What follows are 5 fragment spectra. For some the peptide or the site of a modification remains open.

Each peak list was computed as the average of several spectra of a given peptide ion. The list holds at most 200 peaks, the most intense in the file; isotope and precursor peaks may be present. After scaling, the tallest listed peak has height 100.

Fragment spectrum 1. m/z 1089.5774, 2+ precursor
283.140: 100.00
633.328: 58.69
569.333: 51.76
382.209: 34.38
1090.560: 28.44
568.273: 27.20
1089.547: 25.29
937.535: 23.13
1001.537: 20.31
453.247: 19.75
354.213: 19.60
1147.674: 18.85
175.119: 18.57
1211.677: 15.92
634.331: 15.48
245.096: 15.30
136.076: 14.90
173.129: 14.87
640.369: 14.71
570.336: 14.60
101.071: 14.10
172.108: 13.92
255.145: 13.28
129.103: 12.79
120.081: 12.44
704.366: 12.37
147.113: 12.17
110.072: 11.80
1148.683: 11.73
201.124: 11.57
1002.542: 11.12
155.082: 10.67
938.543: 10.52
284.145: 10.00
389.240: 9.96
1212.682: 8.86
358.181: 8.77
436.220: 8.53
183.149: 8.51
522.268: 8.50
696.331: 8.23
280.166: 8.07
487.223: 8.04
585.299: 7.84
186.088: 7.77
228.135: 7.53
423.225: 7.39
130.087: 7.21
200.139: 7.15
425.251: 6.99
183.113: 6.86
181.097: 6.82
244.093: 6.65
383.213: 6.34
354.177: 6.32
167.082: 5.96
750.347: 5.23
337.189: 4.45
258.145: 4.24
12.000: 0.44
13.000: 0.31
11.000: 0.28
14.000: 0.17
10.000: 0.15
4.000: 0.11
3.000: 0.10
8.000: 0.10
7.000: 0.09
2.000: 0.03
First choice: SIPGQVADQAPLPSLAPM[Oxidation]LEK
Conf.: 0.90
Molecular formula: C96H160N24O31S | Monoisotopic mass: 2177.1402 Da | Bond coverage: 7 of 20
Annotated peaks: 147.113 is y1+; 389.240 is y3+; 633.328 is y5+; 704.366 is y6+; 1001.537 is y9+; 1211.677 is y11+; 201.124 is b2+; 129.103 is y1-H2O+; 130.087 is y1-NH3+; 258.145 is y2-H2O+; 569.333 is y5-CH4SO+; 640.369 is y6-CH4SO+; 937.535 is y9-CH4SO+; 1147.674 is y11-CH4SO+; 183.113 is b2-H2O+; 280.166 is b3-H2O+; 337.189 is b4-H2O+; 173.129 is a2+; 283.140 is int. PGQ; 358.181 is int. PM[Oxidation]L; 382.209 is int. PGQV; 453.247 is int. PGQVA; 487.223 is int. PM[Oxidation]LE; 568.273 is int. PGQVAD; 101.071 is immonium Q; 284.145 is int. PGQ M+1; 383.213 is int. PGQV M+1; 570.336 is y5-CH4SO+ M+1; 634.331 is y5+ M+1; 938.543 is y9-CH4SO+ M+1; 1002.542 is y9+ M+1; 1148.683 is y11-CH4SO+ M+1; 1212.682 is y11+ M+1

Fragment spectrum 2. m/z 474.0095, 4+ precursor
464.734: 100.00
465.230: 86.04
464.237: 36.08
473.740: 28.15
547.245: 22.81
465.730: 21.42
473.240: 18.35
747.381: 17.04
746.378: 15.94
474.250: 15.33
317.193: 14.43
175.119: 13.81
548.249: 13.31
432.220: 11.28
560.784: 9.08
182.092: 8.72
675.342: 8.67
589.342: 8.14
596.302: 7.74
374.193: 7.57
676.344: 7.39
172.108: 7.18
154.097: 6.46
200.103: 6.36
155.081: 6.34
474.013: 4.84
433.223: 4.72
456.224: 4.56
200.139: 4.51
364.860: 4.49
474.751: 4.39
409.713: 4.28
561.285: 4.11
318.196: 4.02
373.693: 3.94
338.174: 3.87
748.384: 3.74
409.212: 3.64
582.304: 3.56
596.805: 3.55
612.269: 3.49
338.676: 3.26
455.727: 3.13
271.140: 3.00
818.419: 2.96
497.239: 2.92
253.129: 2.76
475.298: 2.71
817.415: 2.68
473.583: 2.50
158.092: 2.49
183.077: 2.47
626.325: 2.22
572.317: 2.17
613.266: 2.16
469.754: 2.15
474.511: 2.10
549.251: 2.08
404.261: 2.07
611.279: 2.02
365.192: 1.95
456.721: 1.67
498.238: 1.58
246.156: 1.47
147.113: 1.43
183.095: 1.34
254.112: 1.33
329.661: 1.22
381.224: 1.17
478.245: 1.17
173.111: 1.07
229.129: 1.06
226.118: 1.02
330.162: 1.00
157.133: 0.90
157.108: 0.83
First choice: RPVTGN[Deamidated]NRSHALNATKR
Conf.: 0.70
Lower-ranked matches: RPVTGNN[Deamidated]RSHALNATKR, 0.20
Annotated peaks for the leading candidate: 175.119 is y1+; 404.261 is y3+; 589.342 is y5+; 626.325 is b6+; 560.784 is b10++; 374.193 is b10+++; 596.302 is b11++; 157.108 is y1-H2O+; 158.092 is y1-NH3+; 572.317 is y5-NH3+; 469.754 is p-NH3++++; 474.013 is p++++; 561.285 is b10++ M+1; 596.805 is b11++ M+1

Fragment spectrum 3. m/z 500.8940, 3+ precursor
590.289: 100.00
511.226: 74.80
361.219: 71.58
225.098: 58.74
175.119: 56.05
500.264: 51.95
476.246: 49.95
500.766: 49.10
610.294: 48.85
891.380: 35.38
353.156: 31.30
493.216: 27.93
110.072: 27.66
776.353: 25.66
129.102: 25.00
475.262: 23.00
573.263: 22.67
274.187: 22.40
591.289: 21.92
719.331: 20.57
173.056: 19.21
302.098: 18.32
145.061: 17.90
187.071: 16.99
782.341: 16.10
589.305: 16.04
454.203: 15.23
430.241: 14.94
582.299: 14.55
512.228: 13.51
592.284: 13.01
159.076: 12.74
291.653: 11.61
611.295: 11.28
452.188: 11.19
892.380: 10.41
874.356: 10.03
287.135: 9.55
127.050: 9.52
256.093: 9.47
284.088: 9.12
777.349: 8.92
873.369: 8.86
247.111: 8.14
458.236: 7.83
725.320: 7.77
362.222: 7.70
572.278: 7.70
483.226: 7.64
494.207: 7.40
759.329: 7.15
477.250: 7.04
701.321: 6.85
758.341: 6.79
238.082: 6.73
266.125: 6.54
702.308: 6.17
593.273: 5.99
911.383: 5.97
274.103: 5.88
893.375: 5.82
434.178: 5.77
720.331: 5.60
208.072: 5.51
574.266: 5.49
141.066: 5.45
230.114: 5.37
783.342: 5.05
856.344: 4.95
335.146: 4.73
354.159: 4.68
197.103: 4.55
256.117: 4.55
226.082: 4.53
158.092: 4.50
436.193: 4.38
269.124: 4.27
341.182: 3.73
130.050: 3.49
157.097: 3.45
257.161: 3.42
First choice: SHQTGVN[Deamidated]GENN[Deamidated]SVR
Conf.: 0.65
Lower-ranked matches: SHQTGVN[Deamidated]GEN[Deamidated]NSVR, 0.30
Annotated peaks for the leading candidate: 175.119 is y1+; 274.187 is y2+; 361.219 is y3+; 476.246 is y4+; 590.289 is y5+; 719.331 is y6+; 776.353 is y7+; 891.380 is y8+; 225.098 is b2+; 353.156 is b3+; 454.203 is b4+; 511.226 is b5+; 256.117 is b5++; 610.294 is b6+; 725.320 is b7+; 782.341 is b8+; 911.383 is b9+; 158.092 is y1-NH3+; 257.161 is y2-NH3+; 458.236 is y4-H2O+; 230.114 is y4-NH3++; 572.278 is y5-H2O+; 573.263 is y5-NH3+; 287.135 is y5-NH3++; 701.321 is y6-H2O+; 702.308 is y6-NH3+; 758.341 is y7-H2O+; 759.329 is y7-NH3+; 873.369 is y8-H2O+; 874.356 is y8-NH3+; 335.146 is b3-H2O+; 436.193 is b4-H2O+; 493.216 is b5-H2O+; 247.111 is b5-H2O++; 592.284 is b6-H2O+; 593.273 is b6-NH3+; 197.103 is a2+; 483.226 is a5+; 582.299 is a6+; 129.102 is int. GV-CO; 141.066 is int. TG-H2O; 145.061 is int. N[Deamidated]G-CO; 157.097 is int. GV; 159.076 is int. TG; 173.056 is int. N[Deamidated]G; 187.071 is int. GE; 266.125 is int. HQ; 284.088 is int. N[Deamidated]GE-H2O; 302.098 is int. N[Deamidated]GE; 110.072 is immonium H; 354.159 is b3+ M+1; 362.222 is y3+ M+1; 477.250 is y4+ M+1; 512.228 is b5+ M+1; 574.266 is y5-NH3+ M+1; 591.289 is y5+ M+1; 611.295 is b6+ M+1; 720.331 is y6+ M+1; 777.349 is y7+ M+1; 783.342 is b8+ M+1; 892.380 is y8+ M+1; 893.375 is y8+ M+2

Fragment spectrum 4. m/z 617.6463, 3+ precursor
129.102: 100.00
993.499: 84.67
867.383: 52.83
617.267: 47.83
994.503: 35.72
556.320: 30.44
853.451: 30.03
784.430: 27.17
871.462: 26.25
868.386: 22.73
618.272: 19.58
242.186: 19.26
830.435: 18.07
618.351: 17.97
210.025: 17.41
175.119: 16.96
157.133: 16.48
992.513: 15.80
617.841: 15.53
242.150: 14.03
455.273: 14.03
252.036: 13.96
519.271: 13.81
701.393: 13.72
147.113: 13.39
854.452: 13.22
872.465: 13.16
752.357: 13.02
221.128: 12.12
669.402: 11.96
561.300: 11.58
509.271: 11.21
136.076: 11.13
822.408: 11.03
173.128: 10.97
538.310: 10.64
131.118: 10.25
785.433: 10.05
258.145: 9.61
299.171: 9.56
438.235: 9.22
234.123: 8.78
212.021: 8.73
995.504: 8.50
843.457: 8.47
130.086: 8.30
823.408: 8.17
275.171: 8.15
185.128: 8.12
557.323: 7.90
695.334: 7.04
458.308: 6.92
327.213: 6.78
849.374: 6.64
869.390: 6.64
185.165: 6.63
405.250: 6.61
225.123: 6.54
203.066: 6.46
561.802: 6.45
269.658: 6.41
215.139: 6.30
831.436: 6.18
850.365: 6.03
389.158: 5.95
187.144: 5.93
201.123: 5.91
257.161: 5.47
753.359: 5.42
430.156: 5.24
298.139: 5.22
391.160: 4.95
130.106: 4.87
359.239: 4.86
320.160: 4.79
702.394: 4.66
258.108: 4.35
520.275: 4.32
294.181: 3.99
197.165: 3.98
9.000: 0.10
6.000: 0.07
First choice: RVAQTLDSIN[Deamidated]GGEAYQK
Conf.: 0.99
Molecular formula: C78H127N23O29 | Monoisotopic mass: 1849.9170 Da | Bond coverage: 13 of 16
Annotated peaks: 147.113 is y1+; 275.171 is y2+; 438.235 is y3+; 509.271 is y4+; 695.334 is y6+; 752.357 is y7+; 867.383 is y8+; 327.213 is b3+; 455.273 is b4+; 556.320 is b5+; 669.402 is b6+; 784.430 is b7+; 871.462 is b8+; 129.102 is y1-H2O+; 130.086 is y1-NH3+; 257.161 is y2-H2O+; 258.145 is y2-NH3+; 849.374 is y8-H2O+; 850.365 is y8-NH3+; 538.310 is b5-H2O+; 269.658 is b5-H2O++; 853.451 is b8-H2O+; 843.457 is a8+; 258.108 is int. GEA; 299.171 is int. VAQ; 136.076 is immonium Y; 130.106 is y1-H2O+ M+1; 557.323 is b5+ M+1; 753.359 is y7+ M+1; 785.433 is b7+ M+1; 854.452 is b8-H2O+ M+1; 868.386 is y8+ M+1; 869.390 is y8+ M+2; 872.465 is b8+ M+1

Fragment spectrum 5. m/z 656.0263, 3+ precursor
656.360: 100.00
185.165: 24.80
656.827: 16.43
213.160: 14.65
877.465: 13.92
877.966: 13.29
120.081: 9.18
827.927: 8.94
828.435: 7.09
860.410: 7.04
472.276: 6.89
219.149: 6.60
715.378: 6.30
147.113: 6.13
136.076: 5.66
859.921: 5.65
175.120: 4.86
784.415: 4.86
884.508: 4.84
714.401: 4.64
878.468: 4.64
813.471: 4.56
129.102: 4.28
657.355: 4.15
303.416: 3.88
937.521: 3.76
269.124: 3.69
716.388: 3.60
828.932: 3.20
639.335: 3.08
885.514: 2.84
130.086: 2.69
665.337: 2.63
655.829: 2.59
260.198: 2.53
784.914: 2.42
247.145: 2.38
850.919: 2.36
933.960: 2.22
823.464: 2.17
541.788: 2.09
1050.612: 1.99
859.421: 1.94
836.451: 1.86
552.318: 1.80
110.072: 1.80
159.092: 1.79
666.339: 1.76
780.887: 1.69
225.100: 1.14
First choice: SHLTLYPGNVAVIEPEVK
Conf.: 0.90
Molecular formula: C90H144N22O27 | Monoisotopic mass: 1965.0571 Da | Bond coverage: 8 of 17
Annotated peaks: 147.113 is y1+; 472.276 is y4+; 714.401 is y6+; 813.471 is y7+; 884.508 is y8+; 225.100 is b2+; 552.318 is b5+; 715.378 is b6+; 541.788 is b10++; 129.102 is y1-H2O+; 130.086 is y1-NH3+; 269.124 is int. PGN; 110.072 is immonium H; 136.076 is immonium Y; 716.388 is b6+ M+1; 885.514 is y8+ M+1

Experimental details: Derived from Escherichia coli. Fragmentation technique: HCD.